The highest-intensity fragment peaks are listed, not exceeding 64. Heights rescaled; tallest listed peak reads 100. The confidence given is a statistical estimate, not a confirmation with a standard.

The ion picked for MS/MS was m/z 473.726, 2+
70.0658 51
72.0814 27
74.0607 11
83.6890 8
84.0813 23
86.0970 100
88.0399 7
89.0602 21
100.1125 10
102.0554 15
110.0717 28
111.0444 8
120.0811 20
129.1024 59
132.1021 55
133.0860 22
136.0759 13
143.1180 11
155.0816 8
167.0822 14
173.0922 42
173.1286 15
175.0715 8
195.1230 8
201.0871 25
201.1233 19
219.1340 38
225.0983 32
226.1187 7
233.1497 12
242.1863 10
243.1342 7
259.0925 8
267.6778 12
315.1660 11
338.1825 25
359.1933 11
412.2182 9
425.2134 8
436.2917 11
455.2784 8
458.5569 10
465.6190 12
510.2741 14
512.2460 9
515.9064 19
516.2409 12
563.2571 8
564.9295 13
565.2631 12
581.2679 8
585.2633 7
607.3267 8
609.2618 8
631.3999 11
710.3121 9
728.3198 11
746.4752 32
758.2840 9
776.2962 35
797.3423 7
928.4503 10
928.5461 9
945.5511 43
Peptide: SHISSSESI - 0.70; alternatively HSLSSSESL - 0.30
The fragments do not clearly separate these candidates.
Peak annotations for the first candidate: 86.0970 (L/I immonium); 132.1021 (y1); 219.1340 (y2); 225.0983 (b2); 110.0717 (H immonium); 338.1825 (b3); 201.1233 (y2-H2O); 102.0554 (E immonium); 728.3198 (b7); 710.3121 (b7-H2O); 512.2460 (b5); 581.2679 (b6-H2O); 425.2134 (b4); 797.3423 (b8-H2O)

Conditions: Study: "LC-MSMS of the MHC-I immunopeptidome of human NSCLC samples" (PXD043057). Sample from Homo sapiens. Take into account that no protease digestion was applied to these peptides. The data come from orbitrap.